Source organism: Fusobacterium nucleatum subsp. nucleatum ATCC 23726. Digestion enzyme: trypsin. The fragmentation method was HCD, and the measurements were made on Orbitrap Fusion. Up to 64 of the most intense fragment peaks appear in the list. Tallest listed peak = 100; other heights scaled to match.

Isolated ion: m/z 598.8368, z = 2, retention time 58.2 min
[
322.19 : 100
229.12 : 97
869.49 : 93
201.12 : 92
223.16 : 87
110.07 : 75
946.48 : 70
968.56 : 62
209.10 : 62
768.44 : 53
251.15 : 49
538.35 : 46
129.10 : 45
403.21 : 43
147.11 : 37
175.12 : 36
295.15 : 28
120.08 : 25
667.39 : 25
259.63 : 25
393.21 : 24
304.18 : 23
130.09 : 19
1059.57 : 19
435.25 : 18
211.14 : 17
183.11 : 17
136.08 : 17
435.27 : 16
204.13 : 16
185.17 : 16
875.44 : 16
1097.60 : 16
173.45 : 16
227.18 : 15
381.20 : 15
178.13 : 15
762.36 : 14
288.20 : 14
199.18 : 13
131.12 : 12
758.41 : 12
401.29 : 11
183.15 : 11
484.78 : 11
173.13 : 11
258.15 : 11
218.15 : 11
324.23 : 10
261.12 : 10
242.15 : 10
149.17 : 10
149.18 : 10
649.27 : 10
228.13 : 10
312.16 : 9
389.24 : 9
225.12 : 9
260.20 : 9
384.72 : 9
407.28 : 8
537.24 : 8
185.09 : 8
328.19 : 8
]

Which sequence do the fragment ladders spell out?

With a charge of 2+, the precursor at m/z 598.8368 amounts to 1195.659 Da as a neutral molecule.

y ladder, starting at 19.018 for water plus a proton, read from the C-terminus:
y1 175.12: +156.10 = R
y2 288.20: +113.08 = L/I
y3 401.29: +113.09 = L/I
y4 538.35: +137.06 = H
y5 667.39: +129.04 = E
y6 768.44: +101.05 = T
y7 869.49: +101.05 = T
y8 968.56: +99.07 = V
y9 1097.60: +129.04 = E
Going from the last y ion to the whole peptide (MH+): 99.07 = V

b ions in order from the N-terminus, measured from a proton (1.007):
b2 229.12: +228.11 = a gap (could be D + L/I, or E + V, or M + P, in either order)
b3 328.19: +99.07 = V

The peptide in the match is VEVTTEHLLR, at 1195.656 Da by calculation. The mass differences alone cannot distinguish L from I.

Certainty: 99%
Peaks accounted for: immonium H = 110.07 | y1 = 175.12 | a2 = 201.12 | b2 = 229.12 | y2 = 288.20 | b3 = 328.19 | y6++ = 384.72 | y3 = 401.29 | y7++ = 435.25 | y8++ = 484.78 | y4 = 538.35 | y5 = 667.39 | y6 = 768.44 | y7 = 869.49 | y8 = 968.56 | y9 = 1097.60
Further peaks fit a co-eluting peptide: HIAIIMDGNGR (2+, m/z 598.81): b2 = 251.15 | b3 = 322.19 | y4 = 403.21 | b4 = 435.27 | y6 = 649.27 | y7 = 762.36 | y8 = 875.44 | y9 = 946.48 | y10 = 1059.57